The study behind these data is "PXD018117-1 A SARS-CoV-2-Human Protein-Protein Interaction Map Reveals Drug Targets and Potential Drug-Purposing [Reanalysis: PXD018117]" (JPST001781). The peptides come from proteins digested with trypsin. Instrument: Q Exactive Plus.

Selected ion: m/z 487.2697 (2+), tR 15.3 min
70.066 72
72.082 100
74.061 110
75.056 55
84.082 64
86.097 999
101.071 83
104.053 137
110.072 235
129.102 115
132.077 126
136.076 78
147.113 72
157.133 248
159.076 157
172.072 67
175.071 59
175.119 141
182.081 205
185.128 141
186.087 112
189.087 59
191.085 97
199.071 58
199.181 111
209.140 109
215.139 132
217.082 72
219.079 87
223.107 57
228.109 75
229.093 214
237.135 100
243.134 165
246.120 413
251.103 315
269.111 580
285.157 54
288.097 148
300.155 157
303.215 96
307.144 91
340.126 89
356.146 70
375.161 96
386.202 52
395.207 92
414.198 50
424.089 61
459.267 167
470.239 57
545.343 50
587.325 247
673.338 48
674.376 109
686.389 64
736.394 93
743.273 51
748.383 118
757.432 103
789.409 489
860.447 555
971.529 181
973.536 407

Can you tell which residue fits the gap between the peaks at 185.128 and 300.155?
The spacing comes out at 115.027. That corresponds to aspartate (D), residue mass 115.027.

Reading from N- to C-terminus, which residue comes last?
Arginine, R.

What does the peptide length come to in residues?
The peptide is 8 residues long.

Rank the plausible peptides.
  IADELEKR [0.99]

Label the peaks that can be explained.
86.097: imm(L/I)
860.447: y_7
789.409: y_6
973.536: precursor
157.133: a_2
300.155: b_3
175.119: y_1
185.128: b_2
674.376: y_5
303.215: y_2
395.207: y_6++
84.082: imm(K-NH3)
386.202: y_6-H2O++
545.343: y_4

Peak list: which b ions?
b2 and b3.

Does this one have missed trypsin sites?
The missed-cleavage count is 1, with no cut after K7.